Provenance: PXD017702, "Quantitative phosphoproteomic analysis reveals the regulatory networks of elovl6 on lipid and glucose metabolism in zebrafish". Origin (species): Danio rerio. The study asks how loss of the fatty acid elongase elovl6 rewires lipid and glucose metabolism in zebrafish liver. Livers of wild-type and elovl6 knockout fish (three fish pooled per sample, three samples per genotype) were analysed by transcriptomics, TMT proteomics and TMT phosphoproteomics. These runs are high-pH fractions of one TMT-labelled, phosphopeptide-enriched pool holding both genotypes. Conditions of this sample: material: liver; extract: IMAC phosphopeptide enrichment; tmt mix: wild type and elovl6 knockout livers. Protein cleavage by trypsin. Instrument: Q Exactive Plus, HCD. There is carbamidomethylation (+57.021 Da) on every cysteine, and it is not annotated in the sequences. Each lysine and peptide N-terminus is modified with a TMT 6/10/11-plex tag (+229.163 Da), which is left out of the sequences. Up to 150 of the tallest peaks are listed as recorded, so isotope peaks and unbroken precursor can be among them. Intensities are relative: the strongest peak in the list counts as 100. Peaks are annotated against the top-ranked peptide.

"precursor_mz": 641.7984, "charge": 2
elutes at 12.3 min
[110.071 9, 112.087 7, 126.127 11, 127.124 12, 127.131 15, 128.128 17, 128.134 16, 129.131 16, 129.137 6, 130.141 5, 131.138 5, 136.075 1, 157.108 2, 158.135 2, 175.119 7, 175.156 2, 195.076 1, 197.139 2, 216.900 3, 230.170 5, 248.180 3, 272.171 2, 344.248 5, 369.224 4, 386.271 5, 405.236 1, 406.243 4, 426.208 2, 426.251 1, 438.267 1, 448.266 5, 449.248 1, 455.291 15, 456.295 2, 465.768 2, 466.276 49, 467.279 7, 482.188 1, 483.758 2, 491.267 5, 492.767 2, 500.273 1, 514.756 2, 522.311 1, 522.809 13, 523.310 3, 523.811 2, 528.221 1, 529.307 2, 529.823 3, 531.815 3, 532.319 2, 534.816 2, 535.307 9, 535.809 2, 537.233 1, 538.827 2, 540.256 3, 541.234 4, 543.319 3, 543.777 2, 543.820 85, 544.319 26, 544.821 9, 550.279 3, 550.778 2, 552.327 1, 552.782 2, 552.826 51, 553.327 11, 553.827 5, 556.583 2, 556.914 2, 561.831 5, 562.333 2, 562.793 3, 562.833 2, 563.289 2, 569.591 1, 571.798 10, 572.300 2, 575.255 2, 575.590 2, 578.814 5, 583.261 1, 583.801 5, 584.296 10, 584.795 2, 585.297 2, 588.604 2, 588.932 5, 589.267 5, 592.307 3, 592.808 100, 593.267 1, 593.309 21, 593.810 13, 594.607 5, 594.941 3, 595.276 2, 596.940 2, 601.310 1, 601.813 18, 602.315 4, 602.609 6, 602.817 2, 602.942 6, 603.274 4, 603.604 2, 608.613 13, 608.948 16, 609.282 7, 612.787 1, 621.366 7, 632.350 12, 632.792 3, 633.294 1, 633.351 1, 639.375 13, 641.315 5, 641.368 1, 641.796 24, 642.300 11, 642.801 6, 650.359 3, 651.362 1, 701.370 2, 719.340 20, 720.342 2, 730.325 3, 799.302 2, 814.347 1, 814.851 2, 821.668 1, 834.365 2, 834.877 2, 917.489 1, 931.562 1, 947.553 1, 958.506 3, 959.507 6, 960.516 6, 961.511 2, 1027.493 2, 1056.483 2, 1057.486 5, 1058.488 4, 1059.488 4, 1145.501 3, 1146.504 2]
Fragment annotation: 592.808 = p-H3PO4²⁺, 466.276 = y4, 641.796 = p²⁺, 593.309 = p-H3PO4²⁺ isotope, 719.340 = b4-H3PO4, 128.128 = tag reporter, 128.134 = tag reporter, 129.131 = tag reporter, 127.131 = tag reporter, 455.291 = b2-H3PO4, 593.810 = p-H3PO4²⁺ 2nd isotope, 127.124 = tag reporter, 632.350 = y6-H3PO4, 126.127 = tag reporter, 642.300 = p²⁺ isotope, 175.119 = y1, 112.087 = Imm-R-NH3, 467.279 = y4 isotope, 129.137 = tag reporter, 642.801 = p²⁺ 2nd isotope, 130.141 = tag reporter, 448.266 = y4-H2O, 386.271 = b1, 131.138 = tag reporter, 230.170 = tag ion, 369.224 = y3, 632.792 = p-H2O²⁺, 730.325 = y6, 272.171 = y2, 720.342 = b4-H3PO4 isotope, 157.108 = y1-H2O, 456.295 = b2-H3PO4 isotope, 799.302 = b4-H2O, 633.294 = p-H2O²⁺ isotope, 449.248 = y4-NH3, 633.351 = y6-H3PO4 isotope
Candidates:
#1 RS[Phospho]PS[Phospho]PPPR (high, 99%)
Formula: C46[13C]4H86N15[15N]O19P2
Precursor mass error: -1.0 ppm
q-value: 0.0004
Protein match: Serine/arginine repetitive matrix protein 1 (srrm1, E7F1X7)
Order taken from the database: P3-S4